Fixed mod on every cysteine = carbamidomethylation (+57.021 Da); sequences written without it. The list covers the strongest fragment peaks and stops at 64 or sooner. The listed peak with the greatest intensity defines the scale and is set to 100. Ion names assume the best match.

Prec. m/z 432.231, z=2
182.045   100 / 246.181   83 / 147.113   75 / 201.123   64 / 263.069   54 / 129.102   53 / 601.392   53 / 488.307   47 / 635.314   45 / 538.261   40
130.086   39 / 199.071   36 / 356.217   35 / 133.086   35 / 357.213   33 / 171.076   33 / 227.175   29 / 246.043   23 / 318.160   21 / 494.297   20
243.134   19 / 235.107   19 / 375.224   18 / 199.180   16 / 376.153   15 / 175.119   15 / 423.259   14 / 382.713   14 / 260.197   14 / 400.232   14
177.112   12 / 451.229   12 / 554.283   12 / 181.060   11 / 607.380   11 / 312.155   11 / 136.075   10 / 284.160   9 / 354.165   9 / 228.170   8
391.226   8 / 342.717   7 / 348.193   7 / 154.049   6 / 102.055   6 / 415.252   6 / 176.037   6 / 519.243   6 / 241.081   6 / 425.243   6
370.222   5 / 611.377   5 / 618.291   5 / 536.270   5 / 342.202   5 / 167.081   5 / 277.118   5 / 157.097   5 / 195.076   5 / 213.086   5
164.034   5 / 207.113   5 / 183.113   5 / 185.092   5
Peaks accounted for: 246.181 is y(2) | 147.113 is y(1) | 263.069 is b(2) | 129.102 is y(1)-H2O | 601.392 is y(5) | 488.307 is y(4) | 130.086 is y(1)-NH3 | 199.071 is b(2)-CH4SO | 356.217 is int(LLE) | 357.213 is y(3)-H2O | 375.224 is y(3) | 376.153 is b(3) | 400.232 is precursor-CH4SO++ | 554.283 is b(5)-CH4SO | 312.155 is b(3)-CH4SO | 228.170 is y(2)-H2O | 102.055 is imm E | 342.202 is int(LEV)
Proposed peptide: DM[Oxidation]LLEVK
Estimated confidence: high, 99%
Elemental formula: C37H66N8O13S
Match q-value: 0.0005
Order not shown by the fragments: D1-M2

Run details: The sample was prepared from Homo sapiens. Conditions of this sample: strain: VCaP; material: prostate cancer cell line. Digest: trypsin. The fragmentation method was HCD, and the measurements were made on Q Exactive Plus.